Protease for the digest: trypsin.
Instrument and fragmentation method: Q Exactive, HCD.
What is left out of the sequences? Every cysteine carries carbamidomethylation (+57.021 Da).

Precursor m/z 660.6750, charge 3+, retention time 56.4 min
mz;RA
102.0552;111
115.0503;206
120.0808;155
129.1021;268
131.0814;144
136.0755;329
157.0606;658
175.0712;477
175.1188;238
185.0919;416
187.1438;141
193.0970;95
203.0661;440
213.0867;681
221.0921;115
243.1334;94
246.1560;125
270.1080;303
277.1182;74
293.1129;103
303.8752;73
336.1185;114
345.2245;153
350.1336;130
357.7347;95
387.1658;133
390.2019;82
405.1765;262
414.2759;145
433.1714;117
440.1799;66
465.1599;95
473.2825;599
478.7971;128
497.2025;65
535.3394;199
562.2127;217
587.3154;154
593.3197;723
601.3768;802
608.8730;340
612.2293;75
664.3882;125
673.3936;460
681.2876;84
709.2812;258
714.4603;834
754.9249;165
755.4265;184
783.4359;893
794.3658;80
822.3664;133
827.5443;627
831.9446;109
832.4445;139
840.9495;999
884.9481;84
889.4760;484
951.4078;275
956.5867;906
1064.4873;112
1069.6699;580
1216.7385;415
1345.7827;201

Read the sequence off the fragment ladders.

A precursor at m/z 660.6750 with charge 3+ means a neutral mass of 1979.003 Da.

From the C-terminus, the y series, with water plus one proton (19.018) as its origin:
y1 175.1188: +156.1010 = R
y2 246.1560: +71.0372 = A
y3 345.2245: +99.0685 = V
y4 473.2825: +128.0580 = Q
y5 601.3768: +128.0943 = K
y6 714.4603: +113.0835 = L/I
y7 827.5443: +113.0840 = L/I
y8 956.5867: +129.0424 = E
y9 1069.6699: +113.0832 = L/I
y10 1216.7385: +147.0686 = F
y11 1345.7827: +129.0442 = E
Between the last y ion and the whole peptide (MH+): 634.23 = a gap, not read here

From these steps alone: <gap 634.23>EFLELLKQVAR. Each L may be isoleucine.

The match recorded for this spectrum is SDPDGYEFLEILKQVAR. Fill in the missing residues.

SDPDGY weighs 634.223, for the gap of 634.23.
Its calculated mass is 1979.000 Da, and the precursor gives 1979.003.

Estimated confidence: 99%
Peaks accounted for: 102.0552 immonium E | 120.0808 immonium F | 136.0755 immonium Y | 175.0712 a2 | 175.1188 y1 | 185.0919 internal DP-28 | 193.0970 internal GY-28 | 203.0661 b2 | 213.0867 internal DP | 221.0921 internal GY | 243.1334 internal LE | 246.1560 y2 | 270.1080 internal PDG | 277.1182 internal EF | 293.1129 internal YE | 336.1185 internal DGY | 345.2245 y3 | 350.1336 internal GYE | 357.7347 y6^2+ | 390.2019 internal EFL | 414.2759 y7^2+ | 433.1714 internal PDGY | 440.1799 internal YEF | 465.1599 internal DGYE | 473.2825 y4 | 478.7971 y8^2+ | 497.2025 internal GYEF | 535.3394 y9^2+ | 562.2127 internal PDGYE | 593.3197 y15^3+ | 601.3768 y5 | 608.8730 y10^2+ | 664.3882 y11-18^2+ | 673.3936 y11^2+ | 709.2812 internal PDGYEF | 714.4603 y6 | 754.9249 y12^2+ | 755.4265 y12^2+ isotope | 783.4359 y13^2+ | 827.5443 y7 | 831.9446 y14-18^2+ | 832.4445 y14-17^2+ | 840.9495 y14^2+ | 889.4760 y15^2+ | 956.5867 y8 | 1069.6699 y9 | 1216.7385 y10 | 1345.7827 y11